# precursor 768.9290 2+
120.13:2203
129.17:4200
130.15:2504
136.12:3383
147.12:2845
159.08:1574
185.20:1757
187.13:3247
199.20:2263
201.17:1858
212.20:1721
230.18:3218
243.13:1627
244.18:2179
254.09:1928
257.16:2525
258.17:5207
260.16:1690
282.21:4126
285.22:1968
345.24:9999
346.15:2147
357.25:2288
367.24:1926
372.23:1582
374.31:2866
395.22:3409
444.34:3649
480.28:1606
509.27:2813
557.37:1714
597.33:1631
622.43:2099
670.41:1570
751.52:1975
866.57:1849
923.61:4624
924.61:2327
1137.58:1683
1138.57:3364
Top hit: AWNNQGPVIIVPTK (confidence 99%)
Modifications: none | Elemental formula: C71H113N19O19 | Calculated mass: 1535.8460 Da | Error: -1.7 ppm | Share of listed intensity explained: 45% | Cleavages seen: 9 of 13 | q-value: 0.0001 | Precursor neutral mass: 1535.843 Da | Residues the ladder does not order: A1-W2, N4-Q5, P7-V8, P12-T13
Peak annotations: 147.12 y(1)+ | 345.24 y(3)+ | 444.34 y(4)+ | 557.37 y(5)+ | 670.41 y(6)+ | 866.57 y(8)+ | 923.61 y(9)+ | 258.17 b(2)+ | 372.23 b(3)+ | 129.17 y(1)-H2O+ | 751.52 y(7)-H2O+ | 597.33 b(5)-NH3+ | 230.18 a(2)+ | 159.08 W immonium | 924.61 y(9)+ isotope

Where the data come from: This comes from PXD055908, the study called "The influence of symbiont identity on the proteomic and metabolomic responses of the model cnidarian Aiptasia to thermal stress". Species of origin: Exaiptasia diaphana. Recorded for this sample: material: host tissue fraction (symbionts removed). Digestion protease: trypsin. Fragment spectra were generated by HCD and measured on Orbitrap Fusion Lumos. Expect fragment mass errors of up to 0.5 m/z.